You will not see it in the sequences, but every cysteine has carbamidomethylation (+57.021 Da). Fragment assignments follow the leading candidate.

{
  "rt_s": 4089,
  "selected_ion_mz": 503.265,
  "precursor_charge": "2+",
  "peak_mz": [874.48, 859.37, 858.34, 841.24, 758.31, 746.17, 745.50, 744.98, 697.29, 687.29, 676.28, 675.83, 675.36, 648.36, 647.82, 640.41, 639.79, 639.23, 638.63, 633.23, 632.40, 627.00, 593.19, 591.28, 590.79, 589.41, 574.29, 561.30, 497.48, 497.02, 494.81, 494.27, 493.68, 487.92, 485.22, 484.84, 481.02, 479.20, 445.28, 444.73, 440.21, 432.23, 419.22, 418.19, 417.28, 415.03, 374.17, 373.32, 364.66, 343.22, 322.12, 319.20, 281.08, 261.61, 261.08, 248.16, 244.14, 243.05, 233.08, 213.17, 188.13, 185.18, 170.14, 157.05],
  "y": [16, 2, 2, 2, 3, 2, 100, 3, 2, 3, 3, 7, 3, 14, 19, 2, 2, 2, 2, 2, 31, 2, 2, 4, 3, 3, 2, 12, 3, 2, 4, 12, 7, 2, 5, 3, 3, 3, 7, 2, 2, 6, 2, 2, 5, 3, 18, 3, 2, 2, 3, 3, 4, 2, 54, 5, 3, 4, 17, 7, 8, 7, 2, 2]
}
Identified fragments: 745.50 -> y7, 261.08 -> b2, 632.40 -> y6, 374.17 -> b3, 233.08 -> a2, 874.48 -> y8, 494.27 -> p-H2O++, 561.30 -> y5, 445.28 -> b4, 432.23 -> y4, 248.16 -> y2, 243.05 -> b2-H2O, 319.20 -> y3, 758.31 -> b7, 687.29 -> b6, 373.32 -> y7++, 574.29 -> b5, 859.37 -> b8, 633.23 -> y6 isotope
Candidates, best first:
* MELAELATK, 99%
Modified residues: none
Formula: C43H76N10O15S
Intensity explained: 65%
Bonds covered: 8 of 8
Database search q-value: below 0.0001
From protein: oligopeptidase A (AB1Y20_021400, A0AB34JI59)
Location: 204-212
Taxon: Prymnesium parvum
Neutral mass: 1004.515 Da
Stretches of unproven order: none

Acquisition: Organism: Prymnesium parvum. Conditions of this sample: strain: 12B1; material: lyophilized cell pellet; extract: tryptic peptides (urea/SDS lysate). Digestion was done with trypsin. Spectra from Orbitrap Fusion, fragmentation method CID. Fragments were measured at unit resolution, so match them within 0.5 m/z.